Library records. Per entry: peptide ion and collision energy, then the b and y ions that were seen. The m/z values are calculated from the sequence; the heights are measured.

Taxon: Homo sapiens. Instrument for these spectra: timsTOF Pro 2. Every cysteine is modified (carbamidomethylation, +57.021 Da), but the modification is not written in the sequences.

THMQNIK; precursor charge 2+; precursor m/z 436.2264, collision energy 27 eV
239.114,0.333 b2
260.197,0.064 y2
370.154,0.419 b3
374.240,0.147 y3
498.213,0.157 b4
502.298,0.160 y4
612.256,0.471 b5
633.339,1.000 y5
725.340,0.170 b6
770.398,0.081 y6

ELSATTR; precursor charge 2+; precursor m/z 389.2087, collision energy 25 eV
243.134,0.127 b2
276.167,0.119 y2
330.166,0.135 b3
377.214,0.224 y3
448.251,0.178 y4
535.283,1.000 y5
648.367,0.170 y6

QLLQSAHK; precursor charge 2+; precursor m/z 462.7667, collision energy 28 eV
242.150,0.160 b2
284.172,0.391 y2
355.209,0.173 y3
355.234,0.257 b3
442.241,0.457 y4
483.293,0.171 b4
570.299,0.716 y5
570.325,0.089 b5
683.383,1.000 y6
778.421,0.058 b7
796.468,0.323 y7

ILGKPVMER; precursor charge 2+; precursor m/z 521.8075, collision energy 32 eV
284.197,0.215 b3
435.202,0.038 y3
509.345,0.231 b5
534.270,0.294 y4
608.413,0.180 b6
631.323,1.000 y5
759.418,0.212 y6
816.440,0.851 y7
929.524,0.177 y8

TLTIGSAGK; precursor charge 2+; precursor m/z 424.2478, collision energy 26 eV
215.139,0.096 b2
275.171,0.038 y3
316.187,0.151 b3
362.203,0.109 y4
419.225,0.279 y5
532.309,0.225 y6
633.357,1.000 y7
644.361,0.035 b7
746.441,0.091 y8

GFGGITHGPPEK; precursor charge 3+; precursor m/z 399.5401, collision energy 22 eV
332.674,0.461 y6++
468.251,0.352 y9++
470.261,0.586 y4
496.762,0.969 y10++
525.754,0.383 b11++
527.282,1.000 y5
664.341,0.445 y6
727.352,0.367 b8
765.389,0.781 y7

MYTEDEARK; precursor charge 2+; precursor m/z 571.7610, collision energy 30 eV
295.111,0.231 b2
374.251,0.387 y3
503.294,0.323 y4
618.321,1.000 y5
747.363,0.452 y6
769.271,0.177 b6
840.308,0.344 b7
848.411,0.688 y7
996.409,0.371 b8
1011.474,0.231 y8

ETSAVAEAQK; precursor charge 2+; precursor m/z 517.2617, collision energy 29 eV
275.171,0.511 y2
318.130,0.161 b3
346.208,0.453 y3
389.167,0.525 b4
475.251,0.204 y4
546.288,0.788 y5
645.357,1.000 y6
716.394,0.643 y7
803.426,0.649 y8
904.473,0.358 y9